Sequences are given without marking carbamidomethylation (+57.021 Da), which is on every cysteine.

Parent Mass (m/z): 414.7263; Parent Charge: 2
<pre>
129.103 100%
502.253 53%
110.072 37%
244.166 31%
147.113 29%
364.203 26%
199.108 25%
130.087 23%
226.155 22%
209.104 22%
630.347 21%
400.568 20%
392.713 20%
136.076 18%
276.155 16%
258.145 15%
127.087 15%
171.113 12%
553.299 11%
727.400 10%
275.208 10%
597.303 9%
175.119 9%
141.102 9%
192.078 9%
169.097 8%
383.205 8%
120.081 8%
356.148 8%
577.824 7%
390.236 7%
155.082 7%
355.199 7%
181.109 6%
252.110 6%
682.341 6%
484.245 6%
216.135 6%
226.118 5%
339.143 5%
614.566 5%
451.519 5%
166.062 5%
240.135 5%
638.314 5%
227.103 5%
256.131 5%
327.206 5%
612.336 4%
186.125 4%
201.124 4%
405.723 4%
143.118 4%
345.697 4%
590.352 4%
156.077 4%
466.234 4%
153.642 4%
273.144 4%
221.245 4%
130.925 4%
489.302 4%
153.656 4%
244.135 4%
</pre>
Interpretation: TPKPEEK 98%
Modifications: none
Mass error: -1.0 ppm
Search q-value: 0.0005
Measured neutral mass: 827.438 Da
Order not fixed by the main ion series: P4-E5
What each peak is:
<pre>
129.103 100% [y1-H2O]
502.253 53% [y4]
110.072 37% [?]
244.166 31% [?]
147.113 29% [y1]
364.203 26% [y6++]
199.108 25% [b2]
130.087 23% [y1-NH3]
226.155 22% [?]
209.104 22% [?]
630.347 21% [y5]
400.568 20% [?]
392.713 20% [?]
136.076 18% [?]
276.155 16% [y2]
258.145 15% [y2-H2O]
127.087 15% [?]
171.113 12% [a2]
553.299 11% [b5]
727.400 10% [y6]
275.208 10% [?]
597.303 9% [?]
175.119 9% [?]
141.102 9% [?]
192.078 9% [?]
169.097 8% [?]
383.205 8% [?]
120.081 8% [?]
356.148 8% [int PEE]
577.824 7% [?]
390.236 7% [?]
155.082 7% [?]
355.199 7% [y6-H2O++]
181.109 6% [?]
252.110 6% [?]
682.341 6% [b6]
484.245 6% [y4-H2O]
216.135 6% [?]
226.118 5% [?]
339.143 5% [?]
614.566 5% [?]
451.519 5% [?]
166.062 5% [?]
240.135 5% [?]
638.314 5% [?]
227.103 5% [?]
256.131 5% [?]
327.206 5% [b3]
612.336 4% [y5-H2O]
186.125 4% [?]
201.124 4% [?]
405.723 4% [p-H2O++]
143.118 4% [?]
345.697 4% [?]
590.352 4% [?]
156.077 4% [?]
466.234 4% [?]
153.642 4% [?]
273.144 4% [?]
221.245 4% [?]
130.925 4% [?]
489.302 4% [?]
153.656 4% [?]
244.135 4% [?]
</pre>

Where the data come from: The sample was prepared from Saccharomyces cerevisiae. The proteins underwent trypsin digestion. Instrument: Q Exactive HF; fragmentation: HCD.